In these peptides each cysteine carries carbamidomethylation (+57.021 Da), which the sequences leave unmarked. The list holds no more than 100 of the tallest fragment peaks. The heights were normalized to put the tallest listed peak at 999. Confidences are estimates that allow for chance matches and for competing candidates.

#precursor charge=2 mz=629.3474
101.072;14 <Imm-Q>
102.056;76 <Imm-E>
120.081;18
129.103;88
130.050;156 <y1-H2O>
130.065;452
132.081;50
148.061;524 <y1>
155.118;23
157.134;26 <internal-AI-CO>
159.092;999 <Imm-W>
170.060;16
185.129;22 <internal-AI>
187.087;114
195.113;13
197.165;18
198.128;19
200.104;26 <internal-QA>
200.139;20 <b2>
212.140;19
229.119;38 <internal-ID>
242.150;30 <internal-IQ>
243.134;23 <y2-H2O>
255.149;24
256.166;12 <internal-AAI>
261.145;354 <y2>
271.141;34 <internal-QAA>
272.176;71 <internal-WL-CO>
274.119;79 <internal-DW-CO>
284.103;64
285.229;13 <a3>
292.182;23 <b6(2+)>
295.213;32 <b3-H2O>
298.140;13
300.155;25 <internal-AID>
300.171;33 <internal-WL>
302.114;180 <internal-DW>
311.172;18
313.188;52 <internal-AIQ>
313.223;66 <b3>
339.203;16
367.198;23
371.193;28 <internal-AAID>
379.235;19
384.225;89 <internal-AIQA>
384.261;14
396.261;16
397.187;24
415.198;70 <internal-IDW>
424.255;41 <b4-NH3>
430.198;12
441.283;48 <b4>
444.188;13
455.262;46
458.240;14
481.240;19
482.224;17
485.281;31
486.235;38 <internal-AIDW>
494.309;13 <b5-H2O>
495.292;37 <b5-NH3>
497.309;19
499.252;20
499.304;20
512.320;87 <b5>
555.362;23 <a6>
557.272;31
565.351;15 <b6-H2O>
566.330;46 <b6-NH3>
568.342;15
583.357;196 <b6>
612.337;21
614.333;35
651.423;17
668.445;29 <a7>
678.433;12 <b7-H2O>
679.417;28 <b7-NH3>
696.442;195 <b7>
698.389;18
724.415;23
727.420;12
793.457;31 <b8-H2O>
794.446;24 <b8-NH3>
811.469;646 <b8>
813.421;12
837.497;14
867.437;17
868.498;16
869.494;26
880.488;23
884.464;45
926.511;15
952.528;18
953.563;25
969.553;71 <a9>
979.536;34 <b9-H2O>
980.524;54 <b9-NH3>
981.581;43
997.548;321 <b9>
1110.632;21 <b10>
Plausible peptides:
1. KAIQAAIDWLE 0.99
Intensity explained: 75%; Bonds covered: 9 of 10; Order not shown by the fragments: K1-A2

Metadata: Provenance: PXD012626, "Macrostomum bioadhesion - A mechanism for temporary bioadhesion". This sample is of Macrostomum lignano origin. The study identifies the proteins behind temporary adhesion in the flatworm Macrostomum lignano. Adhesive footprints from intact and tail-amputated worms, deglycosylated tail tissue, and lectin PNA pull-downs with blocked-lectin controls were analysed by LC-MS/MS after digestion with different proteases. Sample details: strain: DV1; material: tail tissue; extract: deglycosylated. The digestion used Lys-N. The mass spectrometer used was Q Exactive, with HCD as the fragmentation method.